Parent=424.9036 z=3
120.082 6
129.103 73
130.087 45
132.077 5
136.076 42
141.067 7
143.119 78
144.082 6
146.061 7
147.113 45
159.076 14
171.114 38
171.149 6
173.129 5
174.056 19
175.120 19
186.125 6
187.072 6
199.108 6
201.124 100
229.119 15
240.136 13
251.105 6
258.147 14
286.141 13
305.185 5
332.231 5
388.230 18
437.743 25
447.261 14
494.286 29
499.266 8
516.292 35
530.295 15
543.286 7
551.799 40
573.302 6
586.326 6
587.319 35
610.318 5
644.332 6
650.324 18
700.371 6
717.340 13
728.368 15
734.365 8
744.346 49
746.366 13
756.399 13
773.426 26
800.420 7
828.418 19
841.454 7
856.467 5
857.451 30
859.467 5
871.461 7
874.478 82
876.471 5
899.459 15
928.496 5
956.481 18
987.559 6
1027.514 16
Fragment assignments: 147.113: y1 +K; 530.295: y5; 773.426: y7 +SR; 874.478: y8 +T; 437.743: y8^2; 987.559: y9 +I; 494.286: y9^2; 551.799: y10^2 +D; 587.319: y11^2 +A; 171.114: b2 +VA; 286.141: b3 +D; 129.103: y1-H2O; 130.087: y1-NH3; 756.399: y7-NH3; 856.467: y8-H2O; 857.451: y8-NH3; 543.286: y10-NH3^2; 143.119: a2; 258.147: a3; 141.067: int. SA-H2O; 159.076: int. SA; 187.072: int. AD; 201.124: int. DI-CO; 229.119: int. DI
Matches:
  VADITSRPSAQK (99%)
Molecular formula: C53H93N17O19
Calculated mass: 1271.6834 Da
Error: +4.4 ppm
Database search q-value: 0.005
Organism: Arabidopsis thaliana
Neutral mass: 1271.689 Da
Peptide ends: one end was not made by the enzyme

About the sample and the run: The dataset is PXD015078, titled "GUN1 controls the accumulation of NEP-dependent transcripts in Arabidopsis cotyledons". The biological material was derived from Arabidopsis thaliana. The sample: strain: Col-0; genotype: wild type; material: seedlings (cotyledons); treatment: lincomycin; time: 6 days after sowing; extract: soluble protein fraction. Digestion enzyme: trypsin. The experiment used Q Exactive as its mass spectrometer.